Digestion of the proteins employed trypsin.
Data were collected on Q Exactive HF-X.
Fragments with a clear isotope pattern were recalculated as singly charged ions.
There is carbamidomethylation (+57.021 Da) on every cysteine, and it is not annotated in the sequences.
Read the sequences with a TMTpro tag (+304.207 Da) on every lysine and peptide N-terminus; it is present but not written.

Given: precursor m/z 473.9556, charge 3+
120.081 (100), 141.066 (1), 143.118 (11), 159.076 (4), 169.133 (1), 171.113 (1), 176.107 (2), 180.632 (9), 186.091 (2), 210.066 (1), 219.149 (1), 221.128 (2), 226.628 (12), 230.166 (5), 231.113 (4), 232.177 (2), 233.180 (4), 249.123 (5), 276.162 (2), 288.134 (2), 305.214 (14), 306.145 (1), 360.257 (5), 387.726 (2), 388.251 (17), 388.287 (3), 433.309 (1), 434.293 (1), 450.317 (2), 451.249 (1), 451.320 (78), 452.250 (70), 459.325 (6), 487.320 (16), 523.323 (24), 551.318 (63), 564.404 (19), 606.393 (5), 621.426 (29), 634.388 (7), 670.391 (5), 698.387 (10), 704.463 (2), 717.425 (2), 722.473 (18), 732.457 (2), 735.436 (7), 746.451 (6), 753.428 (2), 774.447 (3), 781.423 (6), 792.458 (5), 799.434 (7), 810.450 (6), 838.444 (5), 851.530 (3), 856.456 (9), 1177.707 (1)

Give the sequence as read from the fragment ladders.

The neutral mass of the precursor (m/z 473.9556, 3+) is 1418.845 Da.

y series from the C-terminal end, starting value H2O + H+ (19.018):
y1 451.320: +432.302 = K(+304.21)
y2 564.404: +113.084 = L/I
y3 621.426: +57.022 = G
y4 722.473: +101.047 = T
From the last y ion to the intact peptide (MH+): 697.38 = a gap of unknown composition

With a proton (1.007) as the starting point, the b ladder from the N-terminus reads:
b1 452.250: +451.243 = M(+15.99) with the terminal +304.21
b2 551.318: +99.068 = V
b3 698.387: +147.069 = F
b4 799.434: +101.047 = T
b5 856.456: +57.022 = G
Step from the final b ion to the whole peptide (MH+ - H2O): 545.39 = possibly K(+304.21) + L/I (order not shown)

Match: M[+15.9949]VFTGLK, calculated mass 1418.845 Da. These steps cannot tell L from I.

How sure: almost certain, 99%
Peak labels: 120.081 [Imm-F], 141.066 [int. TG-H2O], 143.118 [int. GL-CO], 159.076 [int. TG], 171.113 [int. GL], 221.128 [int. FT-CO], 231.113 [int. FT-H2O], 249.123 [int. FT], 288.134 [int. FTG-H2O], 305.214 [whole tag], 306.145 [int. FTG], 433.309 [y1-H2O], 434.293 [y1-NH3], 451.320 [y1], 452.250 [b1], 487.320 [b2-CH4SO], 523.323 [a2], 551.318 [b2], 564.404 [y2], 621.426 [y3], 634.388 [b3-CH4SO], 670.391 [a3], 698.387 [b3], 704.463 [y4-H2O], 722.473 [y4], 735.436 [b4-CH4SO], 781.423 [b4-H2O], 792.458 [b5-CH4SO], 799.434 [b4], 838.444 [b5-H2O], 851.530 [y5-H2O], 856.456 [b5]